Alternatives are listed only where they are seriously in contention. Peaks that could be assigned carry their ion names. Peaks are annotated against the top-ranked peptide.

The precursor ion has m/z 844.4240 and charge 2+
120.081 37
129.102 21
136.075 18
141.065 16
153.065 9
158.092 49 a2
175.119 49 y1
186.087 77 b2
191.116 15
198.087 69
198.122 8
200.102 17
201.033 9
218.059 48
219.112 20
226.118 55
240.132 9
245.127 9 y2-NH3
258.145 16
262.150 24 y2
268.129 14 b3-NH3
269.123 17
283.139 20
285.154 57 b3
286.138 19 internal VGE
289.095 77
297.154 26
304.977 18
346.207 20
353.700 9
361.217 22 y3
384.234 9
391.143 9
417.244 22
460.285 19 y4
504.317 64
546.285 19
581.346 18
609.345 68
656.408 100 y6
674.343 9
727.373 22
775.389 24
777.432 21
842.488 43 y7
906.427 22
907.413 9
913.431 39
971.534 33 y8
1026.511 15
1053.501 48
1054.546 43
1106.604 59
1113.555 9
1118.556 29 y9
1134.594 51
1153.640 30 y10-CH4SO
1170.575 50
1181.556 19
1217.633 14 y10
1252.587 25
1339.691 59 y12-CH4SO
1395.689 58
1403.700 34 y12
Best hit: NAVGEVM[Oxidation]EWPVVVSR
Chance of being right: 0.99
Modified residues: oxidation on M7
Formula: C74H118N20O23S
Error: -3.8 ppm
Explained intensity: 35%
Cleavages seen: 11 of 14
Source protein: Serine/threonine-protein kinase ATR (Atr, Q9JKK8)
Location: 166-180
Organism: Mus musculus
Neutral mass: 1686.833 Da
Stretches of unproven order: N1-A2, G4-E5, P10-V11
Likely co-fragmented peptide: GC[Carbamidomethyl]AFAQFMTQEAAQK, charge 2, m/z 844.38; its peaks: 218.059 b2, 289.095 b3, 346.207 y3, 417.244 y4, 546.285 y5, 674.343 y6, 775.389 y7, 906.427 y8, 1053.501 y9, 1181.556 y10

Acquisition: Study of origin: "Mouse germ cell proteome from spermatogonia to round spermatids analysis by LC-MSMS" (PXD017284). The sample derives from Mus musculus. Sample details: material: male germ cells; fraction: fraction 3. enzyme=trypsin. How were the spectra acquired? On Q Exactive HF, using HCD.